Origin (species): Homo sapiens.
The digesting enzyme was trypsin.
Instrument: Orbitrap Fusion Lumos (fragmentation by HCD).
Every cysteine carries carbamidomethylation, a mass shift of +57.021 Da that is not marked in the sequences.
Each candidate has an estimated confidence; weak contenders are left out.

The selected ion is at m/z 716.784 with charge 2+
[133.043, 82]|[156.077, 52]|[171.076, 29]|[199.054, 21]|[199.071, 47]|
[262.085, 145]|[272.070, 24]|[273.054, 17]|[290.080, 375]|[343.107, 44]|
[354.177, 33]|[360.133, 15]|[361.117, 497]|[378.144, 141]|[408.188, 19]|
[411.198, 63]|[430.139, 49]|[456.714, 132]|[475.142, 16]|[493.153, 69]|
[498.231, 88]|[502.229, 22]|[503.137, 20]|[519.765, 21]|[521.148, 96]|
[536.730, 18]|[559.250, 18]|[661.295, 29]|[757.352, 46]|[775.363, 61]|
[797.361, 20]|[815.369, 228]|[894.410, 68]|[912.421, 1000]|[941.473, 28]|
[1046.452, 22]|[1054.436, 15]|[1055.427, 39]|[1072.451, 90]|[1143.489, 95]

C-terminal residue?
H, histidine.

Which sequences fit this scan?
CEACPPGYSGPTH - secure, 99%

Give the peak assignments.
{"133.043": "a1", "156.077": "y1", "262.085": "a2", "272.070": "b2-H2O", "290.080": "b2", "343.107": "b3-H2O", "354.177": "y3", "361.117": "b3", "408.188": "y8^2", "411.198": "y4", "456.714": "y9^2", "493.153": "a4", "498.231": "y5", "502.229": "internal PPGYS", "503.137": "b4-H2O", "521.148": "b4", "536.730": "y10^2", "559.250": "internal PPGYSG", "661.295": "y6", "797.361": "y8-H2O", "815.369": "y8", "894.410": "y9-H2O", "912.421": "y9", "1054.436": "y10-H2O", "1072.451": "y10", "1143.489": "y11"}

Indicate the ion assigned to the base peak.
What appears at m/z 912.421 is y9, namely the last 9 residues (PPGYSGPTH), charge 1+.

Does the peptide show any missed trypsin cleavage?
Zero.

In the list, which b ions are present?
b2, b3 and b4.

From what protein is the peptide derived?
Cartilage oligomeric matrix protein (COMP, P49747), residues 151 to 163.